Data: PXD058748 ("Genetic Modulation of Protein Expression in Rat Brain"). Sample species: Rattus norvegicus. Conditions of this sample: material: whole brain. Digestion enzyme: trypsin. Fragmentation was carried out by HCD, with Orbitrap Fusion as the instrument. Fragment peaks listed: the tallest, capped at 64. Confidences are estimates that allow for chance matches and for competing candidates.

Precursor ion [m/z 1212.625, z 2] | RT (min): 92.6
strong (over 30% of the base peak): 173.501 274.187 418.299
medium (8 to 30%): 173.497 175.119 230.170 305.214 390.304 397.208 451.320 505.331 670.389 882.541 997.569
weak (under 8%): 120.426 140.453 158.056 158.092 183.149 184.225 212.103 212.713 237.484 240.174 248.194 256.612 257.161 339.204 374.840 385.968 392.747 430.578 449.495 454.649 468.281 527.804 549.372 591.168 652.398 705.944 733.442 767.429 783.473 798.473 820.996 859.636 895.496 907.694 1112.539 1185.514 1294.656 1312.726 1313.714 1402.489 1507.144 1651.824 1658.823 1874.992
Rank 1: (+304.21)-ISFDTEDLSDDVIPLADVR
Confidence: confident, 99%
Elemental formula: C100[13C]7H171N23[15N]2O38 | Monoisotopic mass: 2423.2392 Da | Explained intensity: 58% | Cleavages seen: 11 of 18 | From protein: Low-density lipoprotein receptor-related protein 4 (Lrp4, Q9QYP1) | Position in protein: 755-773 | Organism: Rattus norvegicus | Measured neutral mass: 2423.235 Da | Order not fixed by the main ion series: T5-D7, L8-D10, P14-D17
Interpreted peaks: y1 175.119, y2 274.187, y6 670.389, y7 783.473, y8 882.541, y9 997.569, b1 418.299, b2 505.331, b3 652.398, b4 767.429, b7 1112.539, y1-17 158.092, y2-17 257.161, b9-18 1294.656, a1 390.304, internal PLAD 397.208, cleaved tag 305.214